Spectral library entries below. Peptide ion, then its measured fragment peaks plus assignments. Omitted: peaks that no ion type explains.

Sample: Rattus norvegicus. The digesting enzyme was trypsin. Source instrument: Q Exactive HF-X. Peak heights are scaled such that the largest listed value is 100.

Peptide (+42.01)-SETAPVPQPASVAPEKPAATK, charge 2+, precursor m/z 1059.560
413.1700 Th / 100.0 = b4-18;
342.1300 Th / 85.3 = b3-18;
1266.7000 Th / 67.2 = y13;
1491.8199 Th / 66.5 = y15;
226.1200 Th / 55.9 = int. PQ;
746.4100 Th / 49.3 = y15^2+;
841.4800 Th / 46.1 = y8;
431.1800 Th / 37.5 = b4;
487.2900 Th / 30.9 = y5;
633.8600 Th / 30.7 = y13^2+;
912.5200 Th / 25.5 = y9;
360.1400 Th / 24.7 = b3;
1687.9399 Th / 22.0 = y17;
355.2000 Th / 16.5 = int. PEK;
528.2300 Th / 14.5 = b5;
422.2400 Th / 11.4 = int. PVPQ;
241.0800 Th / 10.2 = b2-18;
1098.6100 Th / 9.7 = y11;
615.3900 Th / 9.2 = y6;
844.4800 Th / 8.4 = y17^2+;
259.0900 Th / 7.6 = b2;
1011.5800 Th / 6.5 = y10;
689.3800 Th / 5.5 = y14-17^2+;
737.9100 Th / 5.0 = y15-17^2+;
248.1600 Th / 4.4 = y2;
337.1900 Th / 4.4 = int. PEK-18;
481.2400 Th / 4.2 = int. PQPAS;
580.3100 Th / 4.2 = int. PQPASV;
627.3000 Th / 4.1 = b6;
319.2000 Th / 4.0 = y3;
1377.7400 Th / 3.9 = y14-17;
1169.6600 Th / 3.8 = y12;
1248.6899 Th / 3.8 = y13-18;
510.2200 Th / 3.7 = b5-18;
1590.8800 Th / 3.4 = y16;
879.9900 Th / 3.4 = y18^2+;
332.1500 Th / 3.4 = a3;
1474.8000 Th / 3.3 = y15-17;
1473.8199 Th / 3.0 = y15-18;
469.2800 Th / 2.9 = y5-18;
523.2900 Th / 2.7 = int. PEKPA;
823.4700 Th / 2.7 = y8-18;
590.3300 Th / 2.6 = int. PVPQPA;
256.1300 Th / 2.6 = int. PAS;
244.1300 Th / 2.4 = int. AAT;
609.2900 Th / 2.4 = b6-18;
231.1000 Th / 2.3 = a2;
323.1700 Th / 2.2 = int. PQP;
1670.8900 Th / 2.2 = y17-17;
1394.7600 Th / 2.1 = y14;
624.8600 Th / 1.9 = y13-18^2+;
341.1800 Th / 1.9 = int. PAAT;
549.8100 Th / 1.7 = y11^2+
Confidence: secure, 99%

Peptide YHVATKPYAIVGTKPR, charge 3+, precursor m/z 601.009
301.1300 Th / 100.0 = b2;
1101.6400 Th / 57.4 = y10;
558.3400 Th / 55.2 = y5;
657.4000 Th / 52.4 = y6;
400.2000 Th / 31.9 = b3;
273.1300 Th / 24.1 = a2;
770.4900 Th / 21.6 = y7;
230.1500 Th / 20.9 = int. TK;
750.9500 Th / 19.3 = y14^2+;
841.5200 Th / 18.4 = y8;
701.4100 Th / 14.5 = y13^2+;
551.3300 Th / 12.5 = y10^2+;
272.1700 Th / 10.2 = y2;
332.1600 Th / 9.5 = int. PYA;
1004.5900 Th / 8.4 = y9;
212.1400 Th / 8.2 = int. TK-18;
471.2400 Th / 7.0 = b4;
615.3800 Th / 7.0 = y11^2+;
501.3100 Th / 6.9 = y4;
329.2100 Th / 6.2 = y6^2+;
572.2800 Th / 5.5 = b5;
400.2600 Th / 5.4 = y3;
1031.5400 Th / 4.8 = b9;
516.2700 Th / 4.6 = b9^2+;
554.2800 Th / 4.3 = b5-18;
541.3100 Th / 4.2 = y5-17;
572.8100 Th / 4.1 = b10^2+;
255.1500 Th / 4.1 = y2-17;
279.6700 Th / 3.7 = y5^2+;
700.3800 Th / 3.2 = b6;
665.8900 Th / 2.8 = y12^2+;
301.1900 Th / 2.7 = int. ATK;
382.1900 Th / 2.5 = b3-18;
1084.6300 Th / 2.3 = y10-17;
540.3200 Th / 2.0 = y5-18;
741.9500 Th / 2.0 = y14-18^2+
Confidence: secure, 99%